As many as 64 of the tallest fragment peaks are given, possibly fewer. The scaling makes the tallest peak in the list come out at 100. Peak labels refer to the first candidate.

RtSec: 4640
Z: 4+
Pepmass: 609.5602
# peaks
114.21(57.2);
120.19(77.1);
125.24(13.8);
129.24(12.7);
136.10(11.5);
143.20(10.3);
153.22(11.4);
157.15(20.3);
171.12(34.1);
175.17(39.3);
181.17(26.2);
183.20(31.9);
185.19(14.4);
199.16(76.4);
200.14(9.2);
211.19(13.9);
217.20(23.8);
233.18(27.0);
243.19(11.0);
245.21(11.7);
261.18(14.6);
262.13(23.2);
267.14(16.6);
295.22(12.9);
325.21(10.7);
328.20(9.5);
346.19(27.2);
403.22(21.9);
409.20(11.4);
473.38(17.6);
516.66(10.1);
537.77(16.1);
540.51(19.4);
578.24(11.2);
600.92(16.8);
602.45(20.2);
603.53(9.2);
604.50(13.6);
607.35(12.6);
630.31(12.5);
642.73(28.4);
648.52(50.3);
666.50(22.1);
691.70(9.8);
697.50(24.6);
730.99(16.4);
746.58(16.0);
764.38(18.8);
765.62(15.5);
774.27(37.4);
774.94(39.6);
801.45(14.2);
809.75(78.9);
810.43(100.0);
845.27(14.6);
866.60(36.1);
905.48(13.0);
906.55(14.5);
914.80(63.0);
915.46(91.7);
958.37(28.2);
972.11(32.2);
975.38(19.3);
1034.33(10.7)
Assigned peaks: 175.17 is y(1); 403.22 is y(3); 473.38 is y(8)++; 537.77 is y(9)++; 666.50 is y(11)++; 730.99 is y(12)++; 809.75 is y(14)++; 540.51 is y(14)+++; 866.60 is y(15)++; 578.24 is y(15)+++; 915.46 is y(16)++; 972.11 is y(17)++; 648.52 is y(17)+++; 199.16 is b(2); 346.19 is b(3); 607.35 is b(5); 975.38 is b(9); 157.15 is y(1)-H2O; 181.17 is b(2)-H2O; 328.20 is b(3)-H2O; 114.21 is a(1); 171.12 is a(2); 602.45 is y(10)++ or b(16)+++; 774.27 is y(13)++ or b(14)++; 120.19 is imm F
Interpretation: [Acetyl]-VGFFNPIASEKEEGTRLDLDR
ID confidence: 75%
Measured neutral mass: 2434.212 Da

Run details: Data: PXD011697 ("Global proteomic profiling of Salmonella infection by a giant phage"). The sample derives from Salmonella phage SPN3US. Sample conditions: material: cells; medium: M9CA medium with glucose. Protein digestion was performed with trypsin. The mass spectrometer was Orbitrap Fusion Lumos. Fragment tolerance: 0.5 m/z.